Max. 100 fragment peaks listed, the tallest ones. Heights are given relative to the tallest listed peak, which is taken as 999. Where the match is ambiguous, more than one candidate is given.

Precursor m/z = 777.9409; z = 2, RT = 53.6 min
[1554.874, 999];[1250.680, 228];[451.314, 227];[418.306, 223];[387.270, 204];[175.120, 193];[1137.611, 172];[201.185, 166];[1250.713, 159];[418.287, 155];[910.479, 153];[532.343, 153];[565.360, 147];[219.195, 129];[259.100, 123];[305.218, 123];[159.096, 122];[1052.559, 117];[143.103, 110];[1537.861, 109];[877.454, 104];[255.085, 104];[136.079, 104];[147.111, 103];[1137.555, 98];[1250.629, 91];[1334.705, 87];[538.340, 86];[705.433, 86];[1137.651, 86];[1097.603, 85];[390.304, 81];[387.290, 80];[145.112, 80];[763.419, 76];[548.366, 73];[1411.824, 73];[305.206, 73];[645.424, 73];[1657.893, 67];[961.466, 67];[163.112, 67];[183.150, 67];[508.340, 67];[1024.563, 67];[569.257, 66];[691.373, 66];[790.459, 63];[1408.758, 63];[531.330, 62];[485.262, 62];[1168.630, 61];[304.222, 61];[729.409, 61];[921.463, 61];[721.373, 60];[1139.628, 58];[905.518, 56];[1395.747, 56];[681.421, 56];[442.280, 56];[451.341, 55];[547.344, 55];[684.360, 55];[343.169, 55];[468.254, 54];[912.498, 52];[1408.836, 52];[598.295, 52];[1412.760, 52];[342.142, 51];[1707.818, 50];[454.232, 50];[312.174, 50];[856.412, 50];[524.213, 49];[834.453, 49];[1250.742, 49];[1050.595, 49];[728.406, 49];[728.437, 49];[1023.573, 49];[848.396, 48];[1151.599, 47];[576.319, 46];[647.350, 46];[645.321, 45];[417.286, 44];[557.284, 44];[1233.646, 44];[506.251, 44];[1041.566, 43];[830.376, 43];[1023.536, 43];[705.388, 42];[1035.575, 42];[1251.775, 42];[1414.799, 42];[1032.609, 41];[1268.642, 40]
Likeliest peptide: (+304.21)-LNLFNFDVIR
Estimated probability: 0.99
PTMs: an iTRAQ 8-plex tag on the N-terminus; Molecular formula: C66[13C]7H115N18[15N]O18; Intensity explained: 20%; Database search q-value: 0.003; Source protein: Inositol-tetrakisphosphate 1-kinase (ITPK1, A0A0U3DVB5)
Identified fragments: y1 at 175.120, y3 at 387.270, a1 at 390.304, b1 at 418.306, b2 at 532.343, b3 at 645.424, y6 at 763.419, y7 at 910.479, y8 at 1023.573, b6-H2O at 1035.575, y9 at 1137.611, b7-NH3 at 1151.599, b7 at 1168.630, b8-NH3 at 1250.680
Probably co-isolated: (+304.21)-IASEEAFSSNFLIPLDENVYGGK(+304.21) (4+), giving y2 at 508.340, y3 at 565.360, b5 at 834.453, b7 at 1052.559, y10 at 1395.747

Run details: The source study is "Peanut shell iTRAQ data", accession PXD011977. This one is from Arachis hypogaea. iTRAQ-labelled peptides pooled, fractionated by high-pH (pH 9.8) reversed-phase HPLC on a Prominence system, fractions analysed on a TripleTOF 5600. Sample conditions: run type: fraction series; material: shell; extract: high-pH reversed-phase peptide fraction; itraq channels: mixed treatment conditions. The digesting enzyme was trypsin. Which instrument? TripleTOF 5600.